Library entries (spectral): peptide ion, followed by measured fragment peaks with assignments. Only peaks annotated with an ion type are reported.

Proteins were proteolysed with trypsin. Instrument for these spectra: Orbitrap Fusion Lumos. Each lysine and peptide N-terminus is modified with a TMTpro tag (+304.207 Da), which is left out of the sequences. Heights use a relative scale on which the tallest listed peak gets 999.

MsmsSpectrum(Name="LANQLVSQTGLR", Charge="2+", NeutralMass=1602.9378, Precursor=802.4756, ms2=[(175.12, 267, "y1"), (305.21, 233, "cleaved tag"), (328.20, 54, "y3-NH3"), (345.22, 109, "y3"), (390.30, 322, "a1"), (418.30, 714, "b1"), (429.25, 115, "y4-NH3"), (446.27, 114, "y4"), (489.34, 319, "b2"), (557.30, 50, "y5-NH3"), (574.33, 65, "y5"), (603.38, 210, "b3"), (644.33, 64, "y6-NH3"), (661.36, 299, "y6"), (731.44, 396, "b4"), (760.43, 188, "y7"), (793.47, 211, "precursor-H2O++"), (793.96, 486, "precursor-NH3++"), (816.53, 69, "a5"), (827.49, 36, "b5-NH3"), (844.52, 358, "b5"), (873.51, 238, "y8"), (943.59, 395, "b6"), (984.55, 53, "y9-NH3"), (1001.57, 201, "y9"), (1012.61, 35, "b7-H2O"), (1030.61, 95, "b7"), (1098.59, 83, "y10-NH3"), (1115.61, 408, "y10"), (1140.66, 41, "b8-H2O"), (1158.69, 36, "b8"), (1186.65, 999, "y11"), (1259.72, 59, "b9"), (1316.75, 38, "b10")])
How sure: 0.99

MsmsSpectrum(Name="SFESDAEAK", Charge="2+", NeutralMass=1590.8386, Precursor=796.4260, ms2=[(305.21, 532, "cleaved tag"), (392.25, 517, "b1"), (451.32, 948, "y1"), (522.36, 593, "y2"), (539.31, 305, "b2"), (651.40, 303, "y3"), (668.36, 435, "b3"), (722.44, 737, "y4"), (870.42, 993, "b5"), (941.45, 595, "b6"), (1070.50, 999, "b7"), (1141.54, 450, "b8"), (1200.62, 454, "y8")])
How sure: 0.99

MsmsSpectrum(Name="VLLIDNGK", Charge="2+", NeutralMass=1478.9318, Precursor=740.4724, ms2=[(305.21, 708, "cleaved tag"), (376.29, 360, "a1"), (404.28, 846, "b1"), (451.32, 535, "y1"), (508.34, 474, "y2"), (517.37, 923, "b2"), (622.39, 634, "y3"), (630.45, 999, "b3"), (737.41, 340, "y4"), (743.54, 227, "b4"), (850.49, 314, "y5"), (858.56, 356, "b5"), (963.58, 285, "y6"), (1076.66, 485, "y7")])
How sure: 0.99

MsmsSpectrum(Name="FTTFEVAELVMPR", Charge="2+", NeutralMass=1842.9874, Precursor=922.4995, ms2=[(255.14, 319, "y2-NH3"), (272.17, 413, "y2"), (305.21, 680, "cleaved tag"), (424.29, 266, "a1"), (452.28, 600, "b1"), (615.36, 542, "y5"), (815.44, 238, "y7"), (914.51, 315, "y8"), (930.49, 451, "b5"), (1043.55, 360, "y9"), (1229.64, 619, "b8"), (1291.67, 560, "y11"), (1392.72, 999, "y12")])
How sure: 0.99